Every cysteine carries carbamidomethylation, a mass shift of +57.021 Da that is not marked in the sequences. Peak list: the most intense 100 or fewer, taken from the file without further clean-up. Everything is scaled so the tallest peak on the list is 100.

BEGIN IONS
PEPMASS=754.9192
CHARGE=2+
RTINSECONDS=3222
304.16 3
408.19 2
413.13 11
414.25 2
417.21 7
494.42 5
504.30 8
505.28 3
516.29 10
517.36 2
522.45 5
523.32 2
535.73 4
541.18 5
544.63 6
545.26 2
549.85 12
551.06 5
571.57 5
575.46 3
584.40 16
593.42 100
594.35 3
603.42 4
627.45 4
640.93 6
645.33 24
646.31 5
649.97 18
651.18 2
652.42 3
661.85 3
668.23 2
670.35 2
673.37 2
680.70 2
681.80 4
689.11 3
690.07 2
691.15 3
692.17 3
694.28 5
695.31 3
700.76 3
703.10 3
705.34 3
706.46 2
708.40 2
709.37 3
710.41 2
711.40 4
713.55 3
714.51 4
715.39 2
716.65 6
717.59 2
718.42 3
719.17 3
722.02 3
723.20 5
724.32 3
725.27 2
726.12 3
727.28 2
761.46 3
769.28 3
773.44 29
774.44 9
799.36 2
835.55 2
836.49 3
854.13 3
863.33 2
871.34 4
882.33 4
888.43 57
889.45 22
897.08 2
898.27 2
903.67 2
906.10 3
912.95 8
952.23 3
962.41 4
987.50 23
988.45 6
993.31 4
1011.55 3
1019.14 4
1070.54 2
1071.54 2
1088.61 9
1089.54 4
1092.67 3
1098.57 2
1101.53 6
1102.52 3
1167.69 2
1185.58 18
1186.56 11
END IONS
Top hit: [-17.0265]-QVLPTVDKEVIER - 99%
PTMs: cyclisation to pyroglutamate on the N-terminus; Monoisotopic mass: 1507.8246 Da; Intensity explained: 59%; Cleavages seen: 10 of 12; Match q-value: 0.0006
Peak annotations: 304.16: y2, 417.21: y3, 504.30: b5-18, 516.29: y4, 517.36: y4 isotope, 584.40: y10-18(2+), 593.42: y10(2+), 645.33: y5, 646.31: y5 isotope, 649.97: y11(2+), 718.42: b7-18, 773.44: y6, 774.44: y6 isotope, 888.43: y7, 889.45: y7 isotope, 987.50: y8, 988.45: y8 isotope, 1070.54: y9-18, 1088.61: y9, 1089.54: y9 isotope, 1185.58: y10, 1186.56: y10 isotope

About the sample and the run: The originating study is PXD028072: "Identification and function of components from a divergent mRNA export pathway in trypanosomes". The sample material stems from Trypanosoma cruzi Dm28c. Affinity-purified proteins were run into 4–12% NuPAGE gel, silver-stained, excised and digested in-gel with trypsin; peptides were analysed by nano LC-MS/MS on C18 with an Orbitrap (data-dependent CID). Sample details: strain: Dm28c; treatment: pull-down bait TcSub2. Peptides were generated by digestion with trypsin. Which instrument? LTQ Orbitrap XL ETD. Low-resolution MS/MS; allow 0.5 m/z on fragment masses.